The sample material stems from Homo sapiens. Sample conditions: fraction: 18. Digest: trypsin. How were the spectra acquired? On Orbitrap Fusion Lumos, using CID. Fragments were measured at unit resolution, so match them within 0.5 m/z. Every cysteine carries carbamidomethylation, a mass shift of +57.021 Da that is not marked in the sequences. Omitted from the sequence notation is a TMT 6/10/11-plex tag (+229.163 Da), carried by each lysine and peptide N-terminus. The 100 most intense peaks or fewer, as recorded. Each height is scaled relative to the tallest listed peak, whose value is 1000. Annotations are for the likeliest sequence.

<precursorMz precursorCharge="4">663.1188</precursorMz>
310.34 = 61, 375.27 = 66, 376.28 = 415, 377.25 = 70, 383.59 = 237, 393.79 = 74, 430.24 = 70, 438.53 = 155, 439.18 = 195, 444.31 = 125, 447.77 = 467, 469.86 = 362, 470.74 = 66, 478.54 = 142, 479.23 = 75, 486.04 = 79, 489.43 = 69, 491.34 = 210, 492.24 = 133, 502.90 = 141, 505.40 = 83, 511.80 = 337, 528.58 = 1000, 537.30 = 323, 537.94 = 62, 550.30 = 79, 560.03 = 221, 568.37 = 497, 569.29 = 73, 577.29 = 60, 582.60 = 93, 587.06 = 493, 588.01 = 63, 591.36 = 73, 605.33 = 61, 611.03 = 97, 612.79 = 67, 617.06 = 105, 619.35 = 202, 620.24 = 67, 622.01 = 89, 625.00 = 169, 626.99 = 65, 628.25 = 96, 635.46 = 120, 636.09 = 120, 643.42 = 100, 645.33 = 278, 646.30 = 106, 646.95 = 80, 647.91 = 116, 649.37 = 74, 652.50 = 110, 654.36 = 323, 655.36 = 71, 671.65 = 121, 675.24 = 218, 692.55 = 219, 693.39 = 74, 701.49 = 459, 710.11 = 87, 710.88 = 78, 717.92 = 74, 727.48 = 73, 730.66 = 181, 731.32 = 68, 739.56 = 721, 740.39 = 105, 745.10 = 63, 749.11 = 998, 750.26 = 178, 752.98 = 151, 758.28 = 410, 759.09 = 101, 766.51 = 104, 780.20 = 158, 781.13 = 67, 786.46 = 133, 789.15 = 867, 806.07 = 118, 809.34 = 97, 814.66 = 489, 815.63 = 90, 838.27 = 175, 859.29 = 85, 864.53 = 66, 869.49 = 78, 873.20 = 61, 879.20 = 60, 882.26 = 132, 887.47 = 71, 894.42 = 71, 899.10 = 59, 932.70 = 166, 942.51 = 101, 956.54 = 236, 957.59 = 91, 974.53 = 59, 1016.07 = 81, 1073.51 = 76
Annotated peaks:
y1 +K	376.28
y2 +D	491.34
y3 +Q	619.35
y4 +M[Oxidation]	766.51
y5 +Q	894.42
y5 2+	447.77
y6 2+ +Q	511.80
y7 2+ +L	568.37
y8 2+ +L	625.00
y9 2+ +T	675.24
y10 2+ +Q	739.56
y11 2+ +V	789.15
y13 2+ +SV	882.26
y14 2+ +T	932.70
b2 +TV	430.24
b5 +QDL	786.46
b6 +T	887.47
b7 +S	974.53
b8 +V	1073.51
b9 2+ +V	587.06
b11 2+ +QT	701.49
b12 2+ +L	758.28
b13 2+ +L	814.66
b15 2+ +QQ	942.51
b16 2+ +M[Oxidation]	1016.07
b7-H2O	956.54
b11-H2O 2+	692.55
b12-H2O 2+	749.11
y1 iso1	377.25
y3 iso1	620.24
b7-H2O iso1	957.59
ID: TVQDLTSVVQTLLQQM[Oxidation]QDK (confidence 99%)
PTMs: oxidation on M16
Molecular formula: C108[13C]8H199N27[15N]2O38S
Mass error: +0.0 ppm
From protein: Heat shock factor-binding protein 1 (HSBP1, O75506)
Protein positions: 8-26